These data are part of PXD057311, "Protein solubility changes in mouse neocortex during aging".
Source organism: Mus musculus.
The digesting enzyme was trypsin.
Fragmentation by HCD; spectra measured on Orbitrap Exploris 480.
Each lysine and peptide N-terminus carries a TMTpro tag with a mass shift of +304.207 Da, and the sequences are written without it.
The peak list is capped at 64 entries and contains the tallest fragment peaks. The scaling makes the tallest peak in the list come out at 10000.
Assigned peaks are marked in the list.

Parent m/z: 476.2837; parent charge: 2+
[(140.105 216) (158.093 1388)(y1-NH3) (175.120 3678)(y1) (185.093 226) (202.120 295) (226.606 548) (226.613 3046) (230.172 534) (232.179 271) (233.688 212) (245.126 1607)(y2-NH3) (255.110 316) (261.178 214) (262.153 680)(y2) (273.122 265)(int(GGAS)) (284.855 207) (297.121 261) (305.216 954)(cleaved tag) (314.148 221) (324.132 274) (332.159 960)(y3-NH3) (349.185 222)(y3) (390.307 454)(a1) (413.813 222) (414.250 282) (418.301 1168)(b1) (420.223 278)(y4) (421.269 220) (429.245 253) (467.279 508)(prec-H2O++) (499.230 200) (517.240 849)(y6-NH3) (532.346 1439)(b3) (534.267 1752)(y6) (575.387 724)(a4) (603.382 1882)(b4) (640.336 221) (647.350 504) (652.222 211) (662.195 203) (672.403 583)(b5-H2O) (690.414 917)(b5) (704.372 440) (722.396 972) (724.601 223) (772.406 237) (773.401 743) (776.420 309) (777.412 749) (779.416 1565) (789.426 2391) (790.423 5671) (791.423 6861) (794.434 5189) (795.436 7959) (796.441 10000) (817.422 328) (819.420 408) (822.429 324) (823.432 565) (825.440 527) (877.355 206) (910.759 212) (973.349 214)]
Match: IGGASSR (high, 98%)
Modified residues: only the fixed ones
Molecular formula: C33[13C]7H71N11[15N]2O13
Calculated mass: 950.5470 Da
Observed mass: 950.553 Da